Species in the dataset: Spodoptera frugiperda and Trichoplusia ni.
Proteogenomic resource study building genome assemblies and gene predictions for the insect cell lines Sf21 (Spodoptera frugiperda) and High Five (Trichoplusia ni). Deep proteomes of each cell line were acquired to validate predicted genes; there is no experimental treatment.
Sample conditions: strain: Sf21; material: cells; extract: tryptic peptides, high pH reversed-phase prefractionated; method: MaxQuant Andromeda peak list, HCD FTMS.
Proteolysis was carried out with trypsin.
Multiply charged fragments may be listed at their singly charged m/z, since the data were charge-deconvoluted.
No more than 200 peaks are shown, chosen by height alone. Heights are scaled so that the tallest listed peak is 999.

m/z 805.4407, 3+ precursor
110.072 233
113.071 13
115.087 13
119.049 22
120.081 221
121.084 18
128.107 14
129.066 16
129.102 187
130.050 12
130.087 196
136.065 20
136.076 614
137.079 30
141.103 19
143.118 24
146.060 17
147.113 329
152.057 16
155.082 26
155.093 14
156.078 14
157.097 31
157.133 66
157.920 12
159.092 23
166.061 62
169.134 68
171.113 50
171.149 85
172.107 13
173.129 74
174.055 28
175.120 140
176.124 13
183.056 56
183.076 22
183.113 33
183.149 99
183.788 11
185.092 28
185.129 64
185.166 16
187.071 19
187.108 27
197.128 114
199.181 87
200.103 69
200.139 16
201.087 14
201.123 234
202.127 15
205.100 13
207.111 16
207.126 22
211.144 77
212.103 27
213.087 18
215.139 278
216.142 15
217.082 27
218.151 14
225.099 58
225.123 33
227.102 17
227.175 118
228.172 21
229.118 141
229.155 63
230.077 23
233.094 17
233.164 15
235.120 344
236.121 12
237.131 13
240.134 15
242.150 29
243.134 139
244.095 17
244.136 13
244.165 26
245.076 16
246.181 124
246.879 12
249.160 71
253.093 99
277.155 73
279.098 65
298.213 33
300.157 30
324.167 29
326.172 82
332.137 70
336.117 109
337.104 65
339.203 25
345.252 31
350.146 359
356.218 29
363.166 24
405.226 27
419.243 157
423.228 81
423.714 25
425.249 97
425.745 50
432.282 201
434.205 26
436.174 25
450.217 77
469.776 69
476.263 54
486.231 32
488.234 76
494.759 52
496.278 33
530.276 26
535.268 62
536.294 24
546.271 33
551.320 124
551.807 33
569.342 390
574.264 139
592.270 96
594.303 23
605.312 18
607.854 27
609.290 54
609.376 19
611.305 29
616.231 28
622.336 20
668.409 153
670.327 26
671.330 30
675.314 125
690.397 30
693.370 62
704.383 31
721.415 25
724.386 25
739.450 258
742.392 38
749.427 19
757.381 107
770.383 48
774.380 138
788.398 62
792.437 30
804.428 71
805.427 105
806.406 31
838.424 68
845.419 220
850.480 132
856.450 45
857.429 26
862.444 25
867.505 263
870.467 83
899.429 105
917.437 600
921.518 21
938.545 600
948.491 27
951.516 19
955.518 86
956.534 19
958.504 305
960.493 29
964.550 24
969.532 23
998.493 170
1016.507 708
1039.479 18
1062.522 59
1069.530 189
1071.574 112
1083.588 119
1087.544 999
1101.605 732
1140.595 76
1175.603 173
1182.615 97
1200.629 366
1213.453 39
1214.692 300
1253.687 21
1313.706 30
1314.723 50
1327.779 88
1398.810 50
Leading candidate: ELPHDPVEVALLYAQAVHSVVK
Confidence: 99%
Formula: C111H176N28O32; Bonds covered: 18 of 21; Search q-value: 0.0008; Neutral mass: 2413.300 Da
Fragment annotation: [(110.072, "immonium H"), (129.102, "y1-18"), (130.087, "y1-17"), (136.076, "immonium Y"), (137.079, "immonium Y iso1"), (143.118, "int(VA-28)"), (147.113, "y1"), (157.133, "int(AL-28)"), (169.134, "int(PV-28)"), (171.113, "int(VA)"), (172.107, "int(AQ-28)"), (173.129, "y3(2+)"), (183.149, "int(LP-28)"), (185.092, "int(DP-28)"), (185.129, "int(AL)"), (187.108, "int(SV)"), (197.128, "int(PV)"), (199.181, "int(LL-28)"), (200.103, "int(AQ)"), (201.123, "int(VE-28)"), (202.127, "int(VE-28) iso1"), (207.126, "int(PH-28)"), (211.144, "int(LP)"), (213.087, "int(DP)"), (215.139, "a2"), (216.142, "a2 iso1"), (225.099, "int(HS)"), (225.123, "b2-18"), (227.175, "int(LL)"), (228.172, "y2-18"), (229.118, "int(VE)"), (229.155, "y2-17"), (235.120, "int(PH)"), (236.121, "int(PH) iso1"), (243.134, "b2"), (244.136, "b2 iso1"), (246.181, "y2"), (249.160, "int(LY-28)"), (253.093, "int(HD)"), (277.155, "int(LY)"), (298.213, "int(ALL)"), (300.157, "int(EVA)"), (324.167, "int(VHS)"), (326.172, "int(PVE)"), (345.252, "y3"), (350.146, "int(PHD)"), (363.166, "int(YAQ)"), (425.249, "y8-18(2+)"), (425.745, "y8-17(2+)"), (432.282, "y4"), (434.205, "int(YAQA)"), (450.217, "b8-18(2+)"), (469.776, "y9(2+)"), (496.278, "int(PVEVA)"), (535.268, "b10-18(2+)"), (546.271, "int(PHDPV)"), (569.342, "y5"), (574.264, "b5-18"), (592.270, "b5"), (607.854, "y11(2+)"), (668.409, "y6"), (675.314, "int(PHDPVE)"), (739.450, "y7"), (770.383, "b7-18"), (788.398, "b7"), (850.480, "y8-17"), (867.505, "y8"), (899.429, "b8-18"), (917.437, "b8"), (921.518, "y9-17"), (938.545, "y9"), (969.532, "y18(2+)"), (998.493, "b9-18"), (1016.507, "b9"), (1069.530, "b10-18"), (1083.588, "y10-18"), (1087.544, "b10"), (1101.605, "y10"), (1182.615, "b11-18"), (1200.629, "b11"), (1214.692, "y11"), (1313.706, "b12"), (1327.779, "y12"), (1398.810, "y13")]